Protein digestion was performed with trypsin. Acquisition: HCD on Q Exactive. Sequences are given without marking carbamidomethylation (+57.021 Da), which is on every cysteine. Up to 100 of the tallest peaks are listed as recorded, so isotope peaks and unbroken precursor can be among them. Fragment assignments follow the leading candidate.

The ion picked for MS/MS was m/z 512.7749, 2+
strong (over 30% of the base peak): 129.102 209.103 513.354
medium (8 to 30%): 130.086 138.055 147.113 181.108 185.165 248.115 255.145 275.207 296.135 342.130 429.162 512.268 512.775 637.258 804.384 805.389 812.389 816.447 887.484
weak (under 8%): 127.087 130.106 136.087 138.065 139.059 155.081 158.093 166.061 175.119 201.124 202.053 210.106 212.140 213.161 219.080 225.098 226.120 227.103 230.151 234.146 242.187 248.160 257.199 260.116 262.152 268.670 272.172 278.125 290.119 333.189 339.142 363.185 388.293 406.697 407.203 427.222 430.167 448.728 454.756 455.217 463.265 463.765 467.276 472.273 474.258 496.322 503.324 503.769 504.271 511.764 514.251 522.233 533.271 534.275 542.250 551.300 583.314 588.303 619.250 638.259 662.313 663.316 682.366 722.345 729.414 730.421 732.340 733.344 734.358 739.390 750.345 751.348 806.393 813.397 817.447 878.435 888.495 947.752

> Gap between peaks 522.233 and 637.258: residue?
Measured gap 115.025 versus residue mass 115.027: a match to aspartate (D).

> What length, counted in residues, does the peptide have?
Number of residues: 9.

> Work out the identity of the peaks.
y1: 147.113
y2: 275.207
y3: 388.293
y4: 503.324
y6: 729.414
y7: 816.447
y8: 887.484
b2: 209.103
b3: 296.135
b5: 522.233
b6: 637.258
b7: 750.345
b8: 878.435
y1-H2O: 129.102
y1-NH3: 130.086
y2-H2O: 257.199
b3-H2O: 278.125
b6-H2O: 619.250
a2: 181.108
a7: 722.345
precursor-H2O^2: 503.769
precursor^2: 512.775
int. PED: 342.130
int. SPED: 429.162
int. PEDI: 455.217
y1-H2O isotope: 130.106
b2 isotope: 210.106
int. SPED isotope: 430.167
precursor-H2O^2 isotope: 504.271
b6 isotope: 638.259
y6 isotope: 730.421
b7 isotope: 751.348
y7 isotope: 817.447
y8 isotope: 888.495

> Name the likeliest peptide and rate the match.
1. HASPEDIKK (prob. 99%)

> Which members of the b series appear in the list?
b2, b3, b5, b6, b7 and b8.

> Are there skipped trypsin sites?
1 missed, following K8.

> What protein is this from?
DnaJ homolog subfamily B member 6 (DNAJB6, O75190), residues 13 to 21.